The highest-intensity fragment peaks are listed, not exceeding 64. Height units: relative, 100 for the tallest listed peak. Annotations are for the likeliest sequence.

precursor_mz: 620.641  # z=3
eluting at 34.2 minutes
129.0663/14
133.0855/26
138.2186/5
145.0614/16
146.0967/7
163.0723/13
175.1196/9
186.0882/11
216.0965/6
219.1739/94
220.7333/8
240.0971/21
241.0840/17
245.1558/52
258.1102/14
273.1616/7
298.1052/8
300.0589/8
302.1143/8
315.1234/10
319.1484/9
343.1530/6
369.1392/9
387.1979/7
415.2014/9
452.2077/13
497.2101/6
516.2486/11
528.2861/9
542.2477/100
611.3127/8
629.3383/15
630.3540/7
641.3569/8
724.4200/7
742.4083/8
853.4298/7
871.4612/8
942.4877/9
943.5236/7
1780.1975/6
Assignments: {"y2": 163.0723, "b5": 516.2486, "b6": 629.3383, "b7": 742.4083, "b8": 871.4612, "b9": 942.4877, "y2-H2O": 145.0614, "y3-H2O": 216.0965, "b6-H2O": 611.3127, "b7-H2O": 724.4200}
First choice: TPM(ox)GLLLEALGQEQEAGS, probability 0.90
Modifications: oxidation on M3 | Chemical formula: C78H130N20O30S | Backbone bonds with an ion: 6 of 17 | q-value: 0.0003 | Observed mass: 1858.901 Da | Order not shown by the fragments: T1-L5, L10-A16, G17-S18

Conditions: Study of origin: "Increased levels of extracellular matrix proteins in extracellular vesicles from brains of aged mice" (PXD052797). Sample origin: Mus musculus. Experimental condition: strain: C57BL/6J; material: brain extracellular vesicles. Digestion: trypsin. Run on Q Exactive HF.